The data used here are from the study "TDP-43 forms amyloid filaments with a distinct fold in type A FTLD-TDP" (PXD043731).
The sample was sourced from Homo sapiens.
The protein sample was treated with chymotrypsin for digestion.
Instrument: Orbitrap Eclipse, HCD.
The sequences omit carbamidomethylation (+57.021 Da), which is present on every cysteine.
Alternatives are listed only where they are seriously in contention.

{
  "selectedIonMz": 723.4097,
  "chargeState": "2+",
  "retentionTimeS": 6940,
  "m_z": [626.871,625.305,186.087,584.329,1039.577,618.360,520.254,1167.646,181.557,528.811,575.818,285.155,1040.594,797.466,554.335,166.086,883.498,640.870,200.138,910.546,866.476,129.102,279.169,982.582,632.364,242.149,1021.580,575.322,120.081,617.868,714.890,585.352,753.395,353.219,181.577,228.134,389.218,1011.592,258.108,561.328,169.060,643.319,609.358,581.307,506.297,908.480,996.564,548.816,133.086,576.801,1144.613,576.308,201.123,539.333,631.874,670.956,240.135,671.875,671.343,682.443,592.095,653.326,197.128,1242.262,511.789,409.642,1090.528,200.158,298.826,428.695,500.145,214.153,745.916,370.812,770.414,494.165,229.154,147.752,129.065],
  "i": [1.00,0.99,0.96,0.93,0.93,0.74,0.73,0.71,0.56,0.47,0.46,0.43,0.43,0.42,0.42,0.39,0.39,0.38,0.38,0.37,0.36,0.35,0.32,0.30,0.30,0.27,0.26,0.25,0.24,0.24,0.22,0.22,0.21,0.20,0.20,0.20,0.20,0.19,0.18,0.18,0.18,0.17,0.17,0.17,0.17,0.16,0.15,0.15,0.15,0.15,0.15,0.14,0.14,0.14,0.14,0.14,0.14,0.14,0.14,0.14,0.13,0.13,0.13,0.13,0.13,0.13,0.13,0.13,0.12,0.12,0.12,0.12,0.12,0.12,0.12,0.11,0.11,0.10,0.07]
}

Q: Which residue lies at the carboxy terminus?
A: Phenylalanine, written F.

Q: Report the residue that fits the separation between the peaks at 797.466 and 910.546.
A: The separation is 113.080, consistent with leucine or isoleucine (L/I) at residue mass 113.084.

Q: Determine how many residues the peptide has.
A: The peptide is 12 residues long.

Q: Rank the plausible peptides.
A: ANVIRKDLEQIF
Probability correct: 99%
Competing matches: none close

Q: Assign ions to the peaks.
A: 166.086 -> y1 | 279.169 -> y2 | 186.087 -> b2 | 285.155 -> b3 | 554.335 -> b5 | 682.443 -> b6 | 797.466 -> b7 | 910.546 -> b8 | 1039.577 -> b9 | 1167.646 -> b10 | 584.329 -> b10(2+) | 640.870 -> b11(2+) | 389.218 -> y3-H2O | 169.060 -> b2-NH3 | 1021.580 -> b9-H2O | 511.789 -> b9-NH3(2+) | 575.322 -> b10-H2O(2+) | 575.818 -> b10-NH3(2+) | 632.364 -> b11-NH3(2+) | 1011.592 -> a9 | 714.890 -> prec-NH3(2+) | 120.081 -> Imm-F

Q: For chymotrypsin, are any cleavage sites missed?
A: 1 altogether: after L8.